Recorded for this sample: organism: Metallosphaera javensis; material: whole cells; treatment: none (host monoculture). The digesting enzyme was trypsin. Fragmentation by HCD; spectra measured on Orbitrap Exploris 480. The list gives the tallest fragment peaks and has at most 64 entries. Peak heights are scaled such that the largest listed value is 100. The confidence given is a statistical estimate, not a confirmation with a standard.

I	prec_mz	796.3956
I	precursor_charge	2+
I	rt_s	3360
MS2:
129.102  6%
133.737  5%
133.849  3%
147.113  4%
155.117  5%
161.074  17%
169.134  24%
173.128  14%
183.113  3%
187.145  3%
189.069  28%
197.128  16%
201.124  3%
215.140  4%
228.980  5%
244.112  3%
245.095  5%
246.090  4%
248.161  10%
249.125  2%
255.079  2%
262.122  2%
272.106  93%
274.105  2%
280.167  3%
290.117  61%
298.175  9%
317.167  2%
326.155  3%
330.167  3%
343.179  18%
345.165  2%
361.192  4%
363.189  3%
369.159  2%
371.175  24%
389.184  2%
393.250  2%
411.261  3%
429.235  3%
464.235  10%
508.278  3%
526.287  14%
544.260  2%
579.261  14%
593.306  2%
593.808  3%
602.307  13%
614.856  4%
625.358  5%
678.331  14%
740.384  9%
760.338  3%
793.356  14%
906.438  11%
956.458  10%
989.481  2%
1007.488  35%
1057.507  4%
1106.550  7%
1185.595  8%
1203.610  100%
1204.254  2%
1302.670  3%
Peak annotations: 129.102 = y1-H2O, 147.113 = y1, 161.074 = a2, 169.134 = VP-CO internal, 173.128 = TV-CO internal, 183.113 = TV-H2O internal, 187.145 = TL-CO internal, 189.069 = b2, 197.128 = VP internal, 201.124 = TV internal, 215.140 = TL internal, 248.161 = y2, 262.122 = a3, 272.106 = b3-H2O, 280.167 = TVP-H2O internal, 290.117 = b3, 298.175 = TVP internal, 330.167 = TLD internal, 361.192 = a4, 363.189 = y3, 371.175 = b4-H2O, 389.184 = b4, 411.261 = PVTL internal, 429.235 = VTLD internal, 464.235 = y4, 526.287 = PVTLD internal, 579.261 = y5, 593.306 = y11-H2O^2, 602.307 = y11^2, 625.358 = PVTLDV internal, 678.331 = y6, 793.356 = y7, 906.438 = y8, 989.481 = y9-H2O, 1007.488 = y9, 1106.550 = y10, 1185.595 = y11-H2O, 1203.610 = y11, 1302.670 = y12
Sequence: GMTVPVTLDVDTDTK (near certain)
Mods: none; Elemental formula: C67H114N16O26S; Calculated mass: 1590.7811 Da; Share of listed intensity explained: 85%; Precursor neutral mass: 1590.777 Da